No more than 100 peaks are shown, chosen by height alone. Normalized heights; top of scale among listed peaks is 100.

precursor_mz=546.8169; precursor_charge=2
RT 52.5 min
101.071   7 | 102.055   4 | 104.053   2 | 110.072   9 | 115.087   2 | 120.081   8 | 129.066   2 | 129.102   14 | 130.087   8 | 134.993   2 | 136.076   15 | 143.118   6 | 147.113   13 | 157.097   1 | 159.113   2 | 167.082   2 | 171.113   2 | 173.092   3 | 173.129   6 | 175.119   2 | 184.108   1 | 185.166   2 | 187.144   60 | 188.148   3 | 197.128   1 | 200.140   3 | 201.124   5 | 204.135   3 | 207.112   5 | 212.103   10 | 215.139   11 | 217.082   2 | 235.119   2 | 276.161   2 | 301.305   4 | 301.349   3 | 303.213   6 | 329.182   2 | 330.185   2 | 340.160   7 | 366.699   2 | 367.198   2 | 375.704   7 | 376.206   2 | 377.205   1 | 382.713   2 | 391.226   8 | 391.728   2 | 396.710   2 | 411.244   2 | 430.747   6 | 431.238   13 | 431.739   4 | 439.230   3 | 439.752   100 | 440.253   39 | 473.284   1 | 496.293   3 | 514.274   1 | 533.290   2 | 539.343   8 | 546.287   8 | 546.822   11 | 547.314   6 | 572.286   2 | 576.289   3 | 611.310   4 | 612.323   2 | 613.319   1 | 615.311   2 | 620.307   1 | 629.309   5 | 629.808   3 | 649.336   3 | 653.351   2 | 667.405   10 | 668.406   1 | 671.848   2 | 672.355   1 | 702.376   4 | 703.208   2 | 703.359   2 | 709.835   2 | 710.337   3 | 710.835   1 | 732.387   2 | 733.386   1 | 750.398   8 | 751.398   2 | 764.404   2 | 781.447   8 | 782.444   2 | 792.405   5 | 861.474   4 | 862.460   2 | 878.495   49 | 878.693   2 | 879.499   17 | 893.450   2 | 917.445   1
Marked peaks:
101.071,Imm-Q
110.072,Imm-H
129.102,y1-H2O
130.087,y1-NH3
147.113,y1
184.108,int PN-CO
187.144,a2
188.148,a2 iso1
197.128,b2-H2O
212.103,int PN
215.139,b2
303.213,y2
340.160,int PNQ
382.713,y6-NH3++
391.226,y6++
391.728,y6++ iso1
431.238,y7-NH3++
431.739,y7-NH3++ iso1
439.230,int PNQV
439.752,y7++
440.253,y7++ iso1
496.293,y8++
539.343,y4
576.289,int PNQVH
667.405,y5
668.406,y5 iso1
732.387,int PNQVHR
733.386,int PNQVHR iso1
781.447,y6
782.444,y6 iso1
861.474,y7-NH3
878.495,y7
879.499,y7 iso1
Proposed peptide: TLPNQVHRK
How sure: 0.99
Mods: none
Elemental formula: C47H81N17O13
Precursor error: -0.7 ppm
Share of listed intensity explained: 67%
Bond coverage: 7 of 8
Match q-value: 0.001
Neutral mass: 1091.619 Da
Residues the ladder does not order: V6-H7

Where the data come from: Sample: Mus musculus. Sample details: strain: C57BL/10J; extract: SDS lysate, MED FASP LysC and trypsin digest. Proteolytic enzyme: trypsin. Acquired on Q Exactive HF with HCD.